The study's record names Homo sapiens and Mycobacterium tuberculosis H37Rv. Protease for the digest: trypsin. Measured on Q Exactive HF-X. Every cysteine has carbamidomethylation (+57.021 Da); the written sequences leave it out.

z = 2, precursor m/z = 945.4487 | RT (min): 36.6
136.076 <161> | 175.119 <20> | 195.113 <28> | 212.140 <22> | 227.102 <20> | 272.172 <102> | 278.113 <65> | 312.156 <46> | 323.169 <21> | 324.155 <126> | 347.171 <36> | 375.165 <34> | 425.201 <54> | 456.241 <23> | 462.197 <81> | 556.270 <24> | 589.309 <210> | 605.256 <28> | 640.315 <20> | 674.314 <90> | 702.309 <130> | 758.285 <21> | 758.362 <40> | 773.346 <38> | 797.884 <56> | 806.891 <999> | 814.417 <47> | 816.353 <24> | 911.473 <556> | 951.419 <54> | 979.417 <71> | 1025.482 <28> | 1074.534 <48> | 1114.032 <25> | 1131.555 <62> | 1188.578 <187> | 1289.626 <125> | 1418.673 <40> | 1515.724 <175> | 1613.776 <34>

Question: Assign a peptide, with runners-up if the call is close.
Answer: GGYPPETGGYPPQPGYPR (0.99)

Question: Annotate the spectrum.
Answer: 175.12 [y1], 272.17 [y2], 589.31 [y5], 814.42 [y7], 911.47 [y8], 1074.53 [y9], 1131.56 [y10], 1188.58 [y11], 1289.63 [y12], 1418.67 [y13], 1515.72 [y14], 758.36 [y14 2+], 806.89 [y15 2+], 278.11 [b3], 375.17 [b4], 702.31 [b7], 816.35 [b9], 979.42 [b10], 797.88 [y15-H2O 2+], 347.17 [a4], 674.31 [a7], 951.42 [a10], 195.11 [PP internal], 227.10 [PE internal], 323.17 [PPQ internal], 324.16 [PPE internal], 425.20 [PPET internal], 605.26 [PETGGY internal], 136.08 [immonium Y]

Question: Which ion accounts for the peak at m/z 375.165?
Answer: That's b4 at m/z 375.165, in other words the first 4 residues (GGYP), charge 1+.

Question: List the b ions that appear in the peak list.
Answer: b3, b4, b7, b9 and b10.

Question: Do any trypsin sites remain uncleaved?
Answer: No.

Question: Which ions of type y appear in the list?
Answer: y1, y2, y5, y7, y8, y9, y10, y11, y12, y13, y14 and y15.